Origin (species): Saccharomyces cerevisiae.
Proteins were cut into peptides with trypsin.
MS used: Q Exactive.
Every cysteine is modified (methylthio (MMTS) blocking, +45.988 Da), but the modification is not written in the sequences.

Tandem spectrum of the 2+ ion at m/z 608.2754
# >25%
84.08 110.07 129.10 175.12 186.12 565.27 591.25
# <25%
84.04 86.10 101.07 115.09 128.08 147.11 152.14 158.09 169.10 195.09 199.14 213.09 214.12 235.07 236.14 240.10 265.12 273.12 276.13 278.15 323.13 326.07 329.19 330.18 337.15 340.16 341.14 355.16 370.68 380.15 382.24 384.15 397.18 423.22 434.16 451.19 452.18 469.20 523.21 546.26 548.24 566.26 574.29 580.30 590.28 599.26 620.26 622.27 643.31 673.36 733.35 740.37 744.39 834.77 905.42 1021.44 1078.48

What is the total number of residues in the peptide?
Residues: 12.

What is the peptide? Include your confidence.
{"HGCQAVSGTPGR": "highly likely"}

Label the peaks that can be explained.
84.04  imm(Q-17)
101.07  imm(Q)
110.07  imm(H)
158.09  y1-17
175.12  y1
195.09  b2
326.07  b3-18
329.19  y3
574.29  y6
599.26  prec-18^2+
673.36  y7
744.39  y8
1021.44  y10
1078.48  y11